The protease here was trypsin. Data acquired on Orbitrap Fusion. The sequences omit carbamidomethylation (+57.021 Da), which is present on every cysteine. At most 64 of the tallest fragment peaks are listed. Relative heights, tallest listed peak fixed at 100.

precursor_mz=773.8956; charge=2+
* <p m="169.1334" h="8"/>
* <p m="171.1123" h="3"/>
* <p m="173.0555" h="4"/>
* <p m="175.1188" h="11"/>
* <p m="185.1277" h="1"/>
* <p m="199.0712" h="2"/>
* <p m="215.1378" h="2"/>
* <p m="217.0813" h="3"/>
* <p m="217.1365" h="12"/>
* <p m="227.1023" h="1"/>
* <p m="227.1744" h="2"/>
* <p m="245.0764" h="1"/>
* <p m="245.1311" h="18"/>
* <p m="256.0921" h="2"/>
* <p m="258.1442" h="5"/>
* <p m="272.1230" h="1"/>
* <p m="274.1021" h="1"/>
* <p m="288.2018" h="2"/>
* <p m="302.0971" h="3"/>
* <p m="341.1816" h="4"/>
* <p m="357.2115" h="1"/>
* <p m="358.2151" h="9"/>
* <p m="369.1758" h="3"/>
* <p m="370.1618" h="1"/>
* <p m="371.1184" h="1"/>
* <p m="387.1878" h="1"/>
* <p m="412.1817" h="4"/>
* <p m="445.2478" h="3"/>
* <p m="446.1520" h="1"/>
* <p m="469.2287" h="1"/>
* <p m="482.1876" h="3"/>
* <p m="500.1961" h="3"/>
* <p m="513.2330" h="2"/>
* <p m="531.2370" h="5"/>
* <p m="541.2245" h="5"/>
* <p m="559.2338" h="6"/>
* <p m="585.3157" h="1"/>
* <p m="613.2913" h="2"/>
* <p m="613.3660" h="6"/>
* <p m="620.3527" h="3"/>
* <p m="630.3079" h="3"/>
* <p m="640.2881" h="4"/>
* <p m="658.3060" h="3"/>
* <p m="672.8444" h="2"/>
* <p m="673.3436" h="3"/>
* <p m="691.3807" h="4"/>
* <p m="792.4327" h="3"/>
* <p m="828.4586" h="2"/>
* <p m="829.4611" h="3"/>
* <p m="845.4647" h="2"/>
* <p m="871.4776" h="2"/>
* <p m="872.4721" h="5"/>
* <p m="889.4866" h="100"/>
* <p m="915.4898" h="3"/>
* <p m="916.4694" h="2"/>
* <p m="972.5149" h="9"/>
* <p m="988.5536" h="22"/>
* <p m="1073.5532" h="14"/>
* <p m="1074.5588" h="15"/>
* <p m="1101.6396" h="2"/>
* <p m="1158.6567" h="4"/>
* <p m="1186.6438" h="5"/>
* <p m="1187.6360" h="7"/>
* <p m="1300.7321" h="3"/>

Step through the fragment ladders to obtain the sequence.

Precursor m/z = 773.8956, charge = 2+, neutral mass = 1545.777 Da.

From the C-terminus, the y series, with water plus one proton (19.018) as its origin:
y1 175.1188: +156.1010 = R
y2 288.2018: +113.0830 = L/I
y ion 620.3527: +332.1509 = a gap, left open
y ion 691.3807: +71.0280 = A
y ion 792.4327: +101.0520 = T
y ion 889.4866: +97.0539 = P
y ion 988.5536: +99.0670 = V
y ion 1101.6396: +113.0860 = L/I
y ion 1158.6567: +57.0171 = G
MH+ minus the last y ion: 388.13 = a gap, left open

The b series goes from the N-terminus, and its starting value is a proton (1.007):
b2 173.0555: +172.0482 = a gap (could be D + G, in either order)
b3 302.0971: +129.0416 = E
b5 446.1520: +144.0549 = a gap (could be G + S, in either order)
b6 559.2338: +113.0818 = L/I
b7 658.3060: +99.0722 = V

Between the cleavages of b 302.0971 and y 1158.6567, by the precursor mass: 87.04 = S

These singly charged ions give only part of the sequence: <gap 172.0482>ESGLVPTA<gap 332.1509>LR. Mass does not tell L from I, so L stands for either.

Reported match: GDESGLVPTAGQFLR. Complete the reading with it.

Gap 172.0482 -> GD (172.048)
Gap 332.1509 -> GQF (332.148)
Calculated mass 1545.779 Da; observed 1545.777 Da.

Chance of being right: 99%
Peak assignments: {"889.4866": "y8", "988.5536": "y9", "175.1188": "y1", "559.2338": "b6", "541.2245": "b6-H2O", "258.1442": "int SGL", "531.2370": "a6", "640.2881": "b7-H2O", "1158.6567": "y11", "173.0555": "b2", "691.3807": "y6", "171.1123": "int GL", "792.4327": "y7", "658.3060": "b7", "217.0813": "int ES", "302.0971": "b3", "445.2478": "y8^2", "620.3527": "y5", "630.3079": "a7", "1101.6396": "y10", "871.4776": "y8-H2O", "288.2018": "y2", "199.0712": "int ES-H2O", "245.0764": "int DE", "446.1520": "b5", "357.2115": "int SGLV", "371.1184": "b4-H2O", "387.1878": "int ESGL", "274.1021": "a3"}
Looks chimeric with: LMLLTGSSQPEVLR/2 at m/z 772.43, with b2 245.1311, b3 358.2151, y5 613.3660, y7 828.4586, y8 915.4898, y9 972.5149, y10 1073.5532, y11 1186.6438